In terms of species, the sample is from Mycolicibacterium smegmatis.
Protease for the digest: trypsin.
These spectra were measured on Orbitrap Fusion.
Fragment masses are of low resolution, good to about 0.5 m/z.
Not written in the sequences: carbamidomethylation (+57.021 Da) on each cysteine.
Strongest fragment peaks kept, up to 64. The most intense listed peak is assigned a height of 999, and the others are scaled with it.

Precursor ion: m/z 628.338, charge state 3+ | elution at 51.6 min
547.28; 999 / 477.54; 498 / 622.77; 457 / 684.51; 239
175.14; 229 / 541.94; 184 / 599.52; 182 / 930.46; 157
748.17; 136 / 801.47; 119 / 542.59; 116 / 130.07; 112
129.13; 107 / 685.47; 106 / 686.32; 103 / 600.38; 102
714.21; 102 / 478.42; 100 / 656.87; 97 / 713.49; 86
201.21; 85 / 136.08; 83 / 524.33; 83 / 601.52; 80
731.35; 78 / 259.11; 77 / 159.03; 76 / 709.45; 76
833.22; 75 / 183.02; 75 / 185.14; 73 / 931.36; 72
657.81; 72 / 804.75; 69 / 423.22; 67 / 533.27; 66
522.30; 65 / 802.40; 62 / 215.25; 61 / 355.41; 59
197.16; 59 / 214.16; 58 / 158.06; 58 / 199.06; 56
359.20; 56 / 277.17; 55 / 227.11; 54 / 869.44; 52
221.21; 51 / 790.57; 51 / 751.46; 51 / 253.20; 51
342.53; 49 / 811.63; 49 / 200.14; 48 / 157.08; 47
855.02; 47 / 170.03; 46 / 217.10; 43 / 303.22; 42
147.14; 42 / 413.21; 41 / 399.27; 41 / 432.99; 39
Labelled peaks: 175.14 (y1 +R) | 684.51 (y6) | 477.54 (y8^2 +LR) | 541.94 (y9^2 +E) | 599.52 (y10^2 +D) | 656.87 (y11^2 +D) | 713.49 (y12^2 +L) | 547.28 (y14^3 +GR) | 801.47 (b7) | 930.46 (b8 +E) | 748.17 (b13^2) | 855.02 (b15^2 +IT) | 227.11 (b2-H2O) | 217.10 (a2) | 622.77 (p-H2O^3) | 685.47 (y6 iso1) | 802.40 (b7 iso1) | 931.36 (b8 iso1)
Leading candidate: EDGRLDDELRPVVITR
Match confidence: near certain
Modified residues: none; Intensity explained: 55%; Protein: Ribonuclease PH (rph, A0R1W8); Position in protein: 5-20; Species: Mycolicibacterium smegmatis; Observed mass: 1881.992 Da; Order taken from the database: E1-D2, G3-R4, L9-R10, P11-V13, I14-T15